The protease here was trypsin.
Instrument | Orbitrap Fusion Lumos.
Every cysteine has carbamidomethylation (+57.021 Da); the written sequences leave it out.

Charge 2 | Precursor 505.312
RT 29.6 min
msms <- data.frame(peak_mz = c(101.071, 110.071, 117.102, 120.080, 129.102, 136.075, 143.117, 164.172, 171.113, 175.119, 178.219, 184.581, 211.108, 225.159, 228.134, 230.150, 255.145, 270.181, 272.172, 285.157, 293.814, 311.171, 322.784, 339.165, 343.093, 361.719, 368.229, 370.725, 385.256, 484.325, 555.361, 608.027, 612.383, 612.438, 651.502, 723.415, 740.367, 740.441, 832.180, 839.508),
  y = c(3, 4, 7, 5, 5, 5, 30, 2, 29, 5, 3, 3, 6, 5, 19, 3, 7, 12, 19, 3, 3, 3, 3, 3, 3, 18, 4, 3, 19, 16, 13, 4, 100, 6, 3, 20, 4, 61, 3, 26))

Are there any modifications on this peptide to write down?
Modifications to report: none.

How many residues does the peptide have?
The peptide has 10 residues.

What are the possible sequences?
GIVQGAVLPR 99%

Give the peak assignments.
{"101.071": "imm(Q)", "143.117": "a2", "171.113": "b2", "175.119": "y1", "228.134": "internal VQ", "255.145": "y2-NH3", "270.181": "b3", "272.172": "y2", "285.157": "internal VQG", "368.229": "y3-NH3", "370.725": "y7^2", "385.256": "y3", "484.325": "y4", "555.361": "y5", "612.383": "y6", "723.415": "y7-NH3", "740.441": "y7", "839.508": "y8"}

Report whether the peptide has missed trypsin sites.
None were missed.